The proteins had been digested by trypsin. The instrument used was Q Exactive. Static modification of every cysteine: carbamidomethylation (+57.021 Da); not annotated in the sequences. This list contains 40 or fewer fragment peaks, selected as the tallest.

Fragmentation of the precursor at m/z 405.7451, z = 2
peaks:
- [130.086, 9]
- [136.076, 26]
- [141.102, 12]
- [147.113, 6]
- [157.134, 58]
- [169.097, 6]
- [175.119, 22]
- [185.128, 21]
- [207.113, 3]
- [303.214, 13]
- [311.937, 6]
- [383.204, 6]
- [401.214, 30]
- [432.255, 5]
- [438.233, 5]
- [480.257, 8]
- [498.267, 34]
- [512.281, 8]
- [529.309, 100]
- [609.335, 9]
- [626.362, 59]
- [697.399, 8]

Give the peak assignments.
529.309: y4; 626.362: y5; 157.134: a2; 401.214: y3; 175.119: y1; 185.128: b2; 609.335: y5-NH3; 512.281: y4-NH3; 383.204: y3-H2O

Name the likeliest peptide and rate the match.
ALPKPQ(+0.98)R, fairly high, 85%; ALKEPPR, very low, 5%; ALPEPKR, very low, 5%
More than one peptide fits the precursor and some of the fragments.

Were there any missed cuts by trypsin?
None.